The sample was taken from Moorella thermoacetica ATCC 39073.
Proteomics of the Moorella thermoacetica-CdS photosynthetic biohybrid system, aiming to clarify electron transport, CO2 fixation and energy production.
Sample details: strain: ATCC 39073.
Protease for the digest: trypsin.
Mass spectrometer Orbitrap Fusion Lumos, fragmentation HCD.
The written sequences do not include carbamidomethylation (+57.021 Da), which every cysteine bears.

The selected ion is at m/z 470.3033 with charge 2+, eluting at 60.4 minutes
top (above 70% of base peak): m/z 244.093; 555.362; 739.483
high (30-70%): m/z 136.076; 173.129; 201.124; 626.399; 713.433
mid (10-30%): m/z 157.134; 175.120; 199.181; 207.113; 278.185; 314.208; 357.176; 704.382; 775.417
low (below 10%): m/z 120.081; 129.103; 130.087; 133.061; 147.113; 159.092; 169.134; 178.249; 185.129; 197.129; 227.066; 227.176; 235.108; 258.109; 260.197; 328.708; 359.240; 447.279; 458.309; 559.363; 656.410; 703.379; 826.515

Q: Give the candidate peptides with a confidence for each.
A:
  SLLAPVLAR (high)

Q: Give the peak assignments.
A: [(555.36, "y(5)"), (739.48, "y(7)"), (173.13, "a(2)"), (626.40, "y(6)"), (201.12, "b(2)"), (314.21, "b(3)"), (278.19, "y(5)++"), (199.18, "LL-CO internal"), (175.12, "y(1)"), (157.13, "LA-CO internal"), (359.24, "y(3)"), (169.13, "PV-CO internal"), (197.13, "PV internal"), (458.31, "y(4)"), (185.13, "LA internal"), (227.18, "LL internal")]

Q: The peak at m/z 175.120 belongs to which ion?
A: The peak at m/z 175.120 is assigned to y(1), which represents the last residue (R), charge 1+.

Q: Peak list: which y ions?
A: y1, y3, y4, y5, y6 and y7.

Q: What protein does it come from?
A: Ppx/GppA phosphatase (Moth_0093, Q2RMA7), residues 174 to 182; number of other genes with the same peptide: 1.

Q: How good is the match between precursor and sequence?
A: A theoretical m/z of 470.3029 puts the error at +0.8 ppm.